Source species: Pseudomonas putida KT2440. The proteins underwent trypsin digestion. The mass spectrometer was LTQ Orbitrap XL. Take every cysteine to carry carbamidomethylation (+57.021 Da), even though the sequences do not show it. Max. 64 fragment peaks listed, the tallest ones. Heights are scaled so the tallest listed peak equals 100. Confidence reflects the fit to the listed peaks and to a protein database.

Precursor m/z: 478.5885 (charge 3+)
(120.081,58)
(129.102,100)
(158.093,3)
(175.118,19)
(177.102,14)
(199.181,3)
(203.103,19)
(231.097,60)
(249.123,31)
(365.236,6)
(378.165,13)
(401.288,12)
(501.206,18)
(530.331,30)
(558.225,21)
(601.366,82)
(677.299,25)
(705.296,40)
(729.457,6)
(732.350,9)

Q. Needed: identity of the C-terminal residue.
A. Arginine [R].

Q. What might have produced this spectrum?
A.
1. NRDDGFKAELLR (confidence 0.99)

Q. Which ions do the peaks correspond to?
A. 601.366: y5+ | 120.081: imm. F | 705.296: b6+ | 530.331: y4+ | 677.299: a6+ | 558.225: b5+ | 175.118: y1+ | 501.206: b4+ | 401.288: y3+ | 729.457: y6+ | 365.236: y6++ | 158.093: y1-NH3+

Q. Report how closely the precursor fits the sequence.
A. Using the theoretical m/z of 478.5880, one obtains an error of +1.0 ppm.